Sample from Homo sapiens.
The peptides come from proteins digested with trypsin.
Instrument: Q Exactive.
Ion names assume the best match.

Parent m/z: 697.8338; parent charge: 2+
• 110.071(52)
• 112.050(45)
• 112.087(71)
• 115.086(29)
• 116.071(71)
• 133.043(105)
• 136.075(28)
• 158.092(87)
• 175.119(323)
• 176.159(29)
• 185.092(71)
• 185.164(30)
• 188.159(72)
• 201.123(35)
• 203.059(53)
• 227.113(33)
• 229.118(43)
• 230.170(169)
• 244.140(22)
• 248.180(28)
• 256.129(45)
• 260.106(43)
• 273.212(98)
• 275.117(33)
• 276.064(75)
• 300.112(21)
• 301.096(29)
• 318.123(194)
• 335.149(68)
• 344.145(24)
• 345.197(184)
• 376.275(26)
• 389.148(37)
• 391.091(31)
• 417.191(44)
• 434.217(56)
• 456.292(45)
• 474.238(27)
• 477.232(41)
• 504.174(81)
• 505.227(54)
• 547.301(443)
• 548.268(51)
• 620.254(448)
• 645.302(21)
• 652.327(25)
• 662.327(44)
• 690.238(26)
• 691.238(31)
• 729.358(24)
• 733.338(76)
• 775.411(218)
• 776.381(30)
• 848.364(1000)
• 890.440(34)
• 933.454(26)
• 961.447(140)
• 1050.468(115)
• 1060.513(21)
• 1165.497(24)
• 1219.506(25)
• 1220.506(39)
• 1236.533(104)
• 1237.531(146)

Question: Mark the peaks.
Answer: R-NH3 immonium at 112.087 | C(cam) immonium at 133.043 | y1-NH3 at 158.092 | y1 at 175.119 | int. DL-CO at 201.123 | int. DL at 229.118 | intact tag at 230.170 | int. VC[+57.0215] at 260.106 | int. C[+57.0215]D at 276.064 | y2-NH3 at 318.123 | y2 at 335.149 | int. DLD at 344.145 | b1 at 345.197 | int. C[+57.0215]DL at 389.148 | y3-NH3 at 417.191 | y3 at 434.217 | a2 at 477.232 | int. C[+57.0215]DLD at 504.174 | b2 at 505.227 | y4 at 547.301 | b3 at 620.254 | y5-NH3 at 645.302 | y5 at 662.327 | b4 at 733.338 | y6 at 775.411 | b5 at 848.364 | y7 at 890.440 | a6 at 933.454 | b6 at 961.447 | y8 at 1050.468 | b7 at 1060.513

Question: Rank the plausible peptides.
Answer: [+229.1629]-DC[+57.0215]DLDIVC[+57.0215]R (very high, 99%)

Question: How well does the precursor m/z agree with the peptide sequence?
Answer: Using the theoretical m/z of 697.8339, one obtains an error of -0.2 ppm.

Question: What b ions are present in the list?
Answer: b1, b2, b3, b4, b5, b6 and b7.

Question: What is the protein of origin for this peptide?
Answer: Aldehyde dehydrogenase family 3 member A2 (ALDH3A2, P51648), residues 219 to 227.